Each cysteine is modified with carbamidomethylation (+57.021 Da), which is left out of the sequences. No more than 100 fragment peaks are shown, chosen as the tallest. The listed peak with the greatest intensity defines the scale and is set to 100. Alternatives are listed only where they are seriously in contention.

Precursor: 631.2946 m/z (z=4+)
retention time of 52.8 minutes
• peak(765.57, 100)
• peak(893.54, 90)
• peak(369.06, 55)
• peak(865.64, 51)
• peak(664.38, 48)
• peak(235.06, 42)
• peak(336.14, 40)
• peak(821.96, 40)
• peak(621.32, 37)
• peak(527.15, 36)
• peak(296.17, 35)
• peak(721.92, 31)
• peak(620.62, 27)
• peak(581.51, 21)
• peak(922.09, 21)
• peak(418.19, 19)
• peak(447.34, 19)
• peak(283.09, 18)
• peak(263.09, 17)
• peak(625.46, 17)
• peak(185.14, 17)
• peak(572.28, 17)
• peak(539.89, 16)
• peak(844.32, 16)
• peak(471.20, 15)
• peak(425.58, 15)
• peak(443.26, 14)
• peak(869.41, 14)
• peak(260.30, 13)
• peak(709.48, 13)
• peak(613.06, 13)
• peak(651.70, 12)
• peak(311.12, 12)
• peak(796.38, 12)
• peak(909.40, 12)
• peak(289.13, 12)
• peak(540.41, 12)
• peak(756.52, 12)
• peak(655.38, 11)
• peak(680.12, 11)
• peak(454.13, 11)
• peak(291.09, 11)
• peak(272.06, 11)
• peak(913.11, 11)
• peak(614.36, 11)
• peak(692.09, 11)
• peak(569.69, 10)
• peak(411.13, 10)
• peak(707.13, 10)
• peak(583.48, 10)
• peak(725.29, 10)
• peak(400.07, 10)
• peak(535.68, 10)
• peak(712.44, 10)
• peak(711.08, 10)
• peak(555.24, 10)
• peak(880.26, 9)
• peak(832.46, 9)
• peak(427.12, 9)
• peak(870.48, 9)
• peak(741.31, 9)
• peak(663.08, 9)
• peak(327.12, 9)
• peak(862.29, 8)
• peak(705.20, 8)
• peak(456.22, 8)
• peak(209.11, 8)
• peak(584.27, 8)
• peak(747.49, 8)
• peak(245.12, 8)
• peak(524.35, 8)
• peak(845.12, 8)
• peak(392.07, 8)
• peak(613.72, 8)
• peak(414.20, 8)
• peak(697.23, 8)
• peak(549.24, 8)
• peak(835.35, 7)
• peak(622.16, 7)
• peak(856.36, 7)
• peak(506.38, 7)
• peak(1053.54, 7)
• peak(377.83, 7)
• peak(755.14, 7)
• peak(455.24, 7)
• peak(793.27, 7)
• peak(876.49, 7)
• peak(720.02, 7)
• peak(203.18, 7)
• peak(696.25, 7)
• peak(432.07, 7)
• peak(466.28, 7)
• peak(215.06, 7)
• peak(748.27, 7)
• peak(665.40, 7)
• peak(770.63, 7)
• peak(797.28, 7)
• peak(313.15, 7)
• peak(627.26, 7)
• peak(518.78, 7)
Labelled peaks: 235.06 is a2, 245.12 is b2-H2O, 263.09 is b2, 392.07 is b3, 621.32 is y10^2+, 664.38 is y11^2+, 680.12 is b5, 721.92 is y12^2+, 765.57 is y13^2+, 793.27 is b6, 821.96 is y14^2+, 862.29 is b7-H2O, 865.64 is y15^2+, 880.26 is b7, 909.40 is y7, 922.09 is y16^2+
Best candidate: DFECQLSLSDSPPHCRPVYSK
Reliability: confident
Mods: only the fixed ones | Elemental formula: C108H164N30O36S2 | Matched intensity: 29% | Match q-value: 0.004 | Stretches of unproven order: D1-F2, C4-Q5, P12-H14, C15-K21

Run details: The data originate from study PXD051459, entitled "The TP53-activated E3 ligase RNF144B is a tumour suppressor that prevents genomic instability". The sample under study is from Mus musculus. Sample details: material: oncogene-expressing (E1A, HRas G12V) mouse embryonic fibroblasts; genotype: Rnf144b knockdown (shRNA); medium: DMEM with 10% FBS. The peptides come from proteins digested with trypsin. Which instrument and fragmentation? Orbitrap Eclipse and HCD. The fragment scans are low resolution (about ±0.5 m/z).